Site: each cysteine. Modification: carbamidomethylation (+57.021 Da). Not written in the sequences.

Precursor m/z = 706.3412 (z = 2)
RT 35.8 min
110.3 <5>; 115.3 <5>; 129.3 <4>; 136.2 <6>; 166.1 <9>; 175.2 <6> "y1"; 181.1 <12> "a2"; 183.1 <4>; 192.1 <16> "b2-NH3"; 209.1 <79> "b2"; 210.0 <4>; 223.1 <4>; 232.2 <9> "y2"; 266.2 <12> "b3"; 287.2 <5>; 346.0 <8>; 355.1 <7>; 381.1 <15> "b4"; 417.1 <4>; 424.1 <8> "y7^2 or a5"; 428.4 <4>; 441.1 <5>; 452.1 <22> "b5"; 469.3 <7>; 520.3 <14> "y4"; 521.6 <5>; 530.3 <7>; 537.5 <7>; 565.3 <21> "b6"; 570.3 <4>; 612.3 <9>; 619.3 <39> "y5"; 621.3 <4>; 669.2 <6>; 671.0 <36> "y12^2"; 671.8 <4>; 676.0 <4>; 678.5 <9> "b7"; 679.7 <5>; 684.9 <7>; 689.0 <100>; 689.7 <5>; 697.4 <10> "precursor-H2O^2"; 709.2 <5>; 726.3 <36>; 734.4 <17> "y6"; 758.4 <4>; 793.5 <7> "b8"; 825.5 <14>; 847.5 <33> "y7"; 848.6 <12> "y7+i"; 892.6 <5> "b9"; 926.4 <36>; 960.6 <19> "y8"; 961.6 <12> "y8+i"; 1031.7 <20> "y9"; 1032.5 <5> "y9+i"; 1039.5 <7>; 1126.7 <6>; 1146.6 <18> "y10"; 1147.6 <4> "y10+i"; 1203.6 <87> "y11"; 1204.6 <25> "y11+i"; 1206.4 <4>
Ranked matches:
- AHGDALLDVCQGR 99%
Mass error: +0.3 ppm; Intensity explained: 61%; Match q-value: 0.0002; Observed mass: 1410.668 Da; Stretches of unproven order: C10-Q11

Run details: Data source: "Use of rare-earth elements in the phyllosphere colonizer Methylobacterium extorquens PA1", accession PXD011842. Taxonomy: Methylorubrum extorquens PA1. Recorded for this sample: strain: PA1; material: bacterial cells. The protein sample was treated with trypsin for digestion. MS2 spectra: HCD, acquired on Orbitrap Fusion. Low-resolution MS/MS; allow 0.5 m/z on fragment masses.